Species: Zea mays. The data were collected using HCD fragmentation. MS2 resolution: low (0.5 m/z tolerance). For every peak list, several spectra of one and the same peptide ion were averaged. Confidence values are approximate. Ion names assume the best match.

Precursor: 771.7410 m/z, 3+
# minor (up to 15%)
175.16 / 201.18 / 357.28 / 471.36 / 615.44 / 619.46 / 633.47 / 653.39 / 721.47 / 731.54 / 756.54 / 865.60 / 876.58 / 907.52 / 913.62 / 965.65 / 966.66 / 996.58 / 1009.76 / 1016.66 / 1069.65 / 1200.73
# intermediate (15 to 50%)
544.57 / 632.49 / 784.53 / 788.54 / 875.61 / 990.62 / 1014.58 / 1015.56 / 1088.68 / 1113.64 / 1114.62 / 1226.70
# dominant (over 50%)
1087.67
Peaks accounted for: y1 at 175.16, y3-H2O at 357.28, a4 at 471.36, y11++ at 544.57, y6-NH3 at 615.44, y6 at 632.49, y6 isotope at 633.47, y7 at 731.54, b7 at 784.53, y8 at 788.54, y9 at 875.61, y9 isotope at 876.58, y10 at 990.62, b9-H2O at 996.58, b9 at 1014.58, b9 isotope at 1015.56, y11-H2O at 1069.65, y11 at 1087.67, y11 isotope at 1088.68, b10 at 1113.64, b10 isotope at 1114.62, y12 at 1200.73, b11 at 1226.70
Proposed sequence: TFLHDGITEVLPDSGVTVGLSR
P(correct): 99%
Mods: none